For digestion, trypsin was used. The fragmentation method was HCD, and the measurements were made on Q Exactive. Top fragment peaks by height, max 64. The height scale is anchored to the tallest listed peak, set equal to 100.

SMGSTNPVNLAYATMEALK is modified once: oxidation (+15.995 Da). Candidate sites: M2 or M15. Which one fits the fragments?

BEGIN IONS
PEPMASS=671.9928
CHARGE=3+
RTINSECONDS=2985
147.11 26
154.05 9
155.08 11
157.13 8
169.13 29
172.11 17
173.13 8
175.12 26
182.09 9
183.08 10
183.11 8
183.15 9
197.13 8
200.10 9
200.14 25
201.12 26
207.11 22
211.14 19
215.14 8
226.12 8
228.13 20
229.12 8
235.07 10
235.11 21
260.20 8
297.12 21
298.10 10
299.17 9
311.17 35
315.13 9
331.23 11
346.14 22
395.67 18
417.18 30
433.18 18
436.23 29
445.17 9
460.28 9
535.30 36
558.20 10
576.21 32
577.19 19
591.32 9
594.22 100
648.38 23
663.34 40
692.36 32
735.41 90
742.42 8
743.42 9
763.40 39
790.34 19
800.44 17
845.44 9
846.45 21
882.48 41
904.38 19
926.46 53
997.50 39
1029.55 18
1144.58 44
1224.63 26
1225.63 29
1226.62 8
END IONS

Checked against b6 at 594.22, y7 at 763.40 and y8 at 926.46: M2 fits, no fit for M15. M2 bears the modification, and the peptide is SM(ox)GSTNPVNLAYATMEALK.

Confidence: 0.99
Peaks accounted for: y1 (147.11); y2 (260.20); y3 (331.23); y4 (460.28); y5 (591.32); y6 (692.36); y7 (763.40); y8 (926.46); y9 (997.50); y11 (1224.63); b2 (235.07); b6 (594.22); b8 (790.34); b9 (904.38); b4-CH4SO (315.13); b6-H2O (576.21); b6-NH3 (577.19); int. NLA (299.17); int. NPV (311.17); int. ATME (433.18); y11 isotope (1225.63)